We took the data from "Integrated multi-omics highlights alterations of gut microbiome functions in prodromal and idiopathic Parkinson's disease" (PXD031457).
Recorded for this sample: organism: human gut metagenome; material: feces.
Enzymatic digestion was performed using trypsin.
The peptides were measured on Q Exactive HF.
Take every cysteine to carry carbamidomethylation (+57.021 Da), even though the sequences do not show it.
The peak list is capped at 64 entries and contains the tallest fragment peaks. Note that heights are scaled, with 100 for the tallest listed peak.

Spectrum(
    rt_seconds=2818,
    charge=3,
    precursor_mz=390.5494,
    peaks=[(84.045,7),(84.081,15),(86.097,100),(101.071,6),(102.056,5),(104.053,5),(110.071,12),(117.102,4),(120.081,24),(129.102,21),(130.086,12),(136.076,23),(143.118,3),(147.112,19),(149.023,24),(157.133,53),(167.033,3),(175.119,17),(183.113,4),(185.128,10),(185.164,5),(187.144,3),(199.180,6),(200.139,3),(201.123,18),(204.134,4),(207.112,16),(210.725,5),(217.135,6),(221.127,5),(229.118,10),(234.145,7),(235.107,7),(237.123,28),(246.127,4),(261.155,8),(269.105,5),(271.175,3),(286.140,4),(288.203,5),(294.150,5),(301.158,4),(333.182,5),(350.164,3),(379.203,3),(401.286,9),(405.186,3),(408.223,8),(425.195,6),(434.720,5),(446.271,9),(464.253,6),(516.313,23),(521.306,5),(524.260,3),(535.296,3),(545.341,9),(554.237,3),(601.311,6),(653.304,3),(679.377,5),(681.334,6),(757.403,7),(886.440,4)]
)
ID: AIVEGVHMVSK 0.99
Monoisotopic mass: 1168.6274 Da
Error: -0.9 ppm
Cleavages seen: 7 of 10
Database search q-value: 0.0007
Order not shown by the fragments: A1-I2, G5-V6, M8-V9
Identified fragments:
84.045: imm E-H2O
84.081: imm K-NH3
86.097: imm L/I
102.056: imm E
104.053: imm M
110.071: imm H
129.102: y1-H2O
130.086: y1-NH3
147.112: y1
157.133: a2
185.128: b2
234.145: y2
286.140: internal-VEG
301.158: y5^2
379.203: y7^2
425.195: internal-GVHM
434.720: y8-H2O^2
464.253: y4
601.311: y5
757.403: y7
886.440: y8